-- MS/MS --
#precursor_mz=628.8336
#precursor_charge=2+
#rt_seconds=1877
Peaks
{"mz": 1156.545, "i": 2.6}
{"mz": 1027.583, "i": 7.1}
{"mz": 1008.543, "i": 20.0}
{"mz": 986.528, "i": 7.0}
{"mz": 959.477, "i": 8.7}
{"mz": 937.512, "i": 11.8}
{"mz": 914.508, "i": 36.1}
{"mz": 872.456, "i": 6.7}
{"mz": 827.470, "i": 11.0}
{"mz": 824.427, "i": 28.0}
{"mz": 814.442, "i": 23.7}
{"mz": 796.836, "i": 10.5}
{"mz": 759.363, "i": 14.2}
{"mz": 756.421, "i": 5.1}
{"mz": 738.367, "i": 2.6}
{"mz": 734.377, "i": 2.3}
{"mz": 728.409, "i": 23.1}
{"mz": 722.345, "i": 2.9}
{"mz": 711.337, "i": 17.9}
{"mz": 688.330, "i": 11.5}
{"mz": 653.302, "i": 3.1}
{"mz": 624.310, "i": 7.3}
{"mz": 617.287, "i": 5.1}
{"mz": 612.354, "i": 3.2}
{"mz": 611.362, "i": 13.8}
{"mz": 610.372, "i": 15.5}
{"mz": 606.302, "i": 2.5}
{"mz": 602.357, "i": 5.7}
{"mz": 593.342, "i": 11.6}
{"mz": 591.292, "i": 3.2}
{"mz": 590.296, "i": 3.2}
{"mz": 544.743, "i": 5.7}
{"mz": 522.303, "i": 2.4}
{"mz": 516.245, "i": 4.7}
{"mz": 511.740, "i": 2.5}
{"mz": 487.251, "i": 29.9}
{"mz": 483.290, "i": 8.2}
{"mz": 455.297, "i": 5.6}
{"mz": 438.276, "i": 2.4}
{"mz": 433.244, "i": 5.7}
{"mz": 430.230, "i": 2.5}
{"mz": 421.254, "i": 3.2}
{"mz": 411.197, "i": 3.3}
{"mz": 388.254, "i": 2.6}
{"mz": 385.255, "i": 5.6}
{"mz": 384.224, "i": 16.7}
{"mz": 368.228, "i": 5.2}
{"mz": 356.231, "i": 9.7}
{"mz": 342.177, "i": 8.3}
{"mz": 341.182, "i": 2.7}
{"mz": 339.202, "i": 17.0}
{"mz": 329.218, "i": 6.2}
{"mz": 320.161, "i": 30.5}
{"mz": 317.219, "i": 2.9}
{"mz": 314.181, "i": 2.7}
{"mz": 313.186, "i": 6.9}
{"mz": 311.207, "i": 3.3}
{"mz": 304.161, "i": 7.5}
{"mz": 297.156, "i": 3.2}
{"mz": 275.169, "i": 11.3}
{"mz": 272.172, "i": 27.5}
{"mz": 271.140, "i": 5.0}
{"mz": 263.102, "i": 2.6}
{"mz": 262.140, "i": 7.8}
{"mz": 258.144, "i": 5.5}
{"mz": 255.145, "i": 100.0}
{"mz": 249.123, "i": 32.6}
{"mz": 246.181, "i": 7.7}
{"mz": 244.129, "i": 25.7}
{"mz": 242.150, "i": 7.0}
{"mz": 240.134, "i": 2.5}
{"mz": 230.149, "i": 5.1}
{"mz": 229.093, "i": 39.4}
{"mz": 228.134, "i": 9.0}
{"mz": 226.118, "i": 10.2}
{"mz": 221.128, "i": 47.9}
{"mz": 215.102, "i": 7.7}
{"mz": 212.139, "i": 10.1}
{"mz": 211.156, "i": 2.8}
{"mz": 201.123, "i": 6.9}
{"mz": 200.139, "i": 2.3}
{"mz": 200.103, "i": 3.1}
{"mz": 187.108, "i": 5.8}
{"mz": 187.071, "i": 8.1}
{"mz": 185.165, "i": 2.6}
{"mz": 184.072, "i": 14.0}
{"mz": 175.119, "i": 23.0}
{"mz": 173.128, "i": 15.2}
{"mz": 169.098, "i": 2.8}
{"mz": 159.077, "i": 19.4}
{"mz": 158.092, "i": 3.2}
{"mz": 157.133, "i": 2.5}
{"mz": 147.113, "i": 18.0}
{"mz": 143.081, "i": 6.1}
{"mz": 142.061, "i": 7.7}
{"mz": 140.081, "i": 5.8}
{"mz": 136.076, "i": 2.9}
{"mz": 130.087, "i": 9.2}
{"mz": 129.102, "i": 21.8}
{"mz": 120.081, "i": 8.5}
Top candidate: TFAIISHPDAGK
Match probability: 99%
PTMs: none
Matched intensity: 29%
Cleavages seen: 8 of 11
Measured neutral mass: 1255.653 Da
Assigned peaks: 120.081 is F immonium | 129.102 is y1-H2O | 130.087 is y1-NH3 | 147.113 is y1 | 187.108 is y2-NH3 | 221.128 is a2 | 249.123 is b2 | 258.144 is y3-NH3 | 275.169 is y3 | 320.161 is b3 | 433.244 is b4 | 487.251 is y5 | 606.302 is y6-H2O | 624.310 is y6 | 711.337 is y7 | 824.427 is y8 | 937.512 is y9 | 1008.543 is y10

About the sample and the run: The peptides result from digestion with trypsin. Fragmentation by HCD; spectra measured on Q Exactive Plus.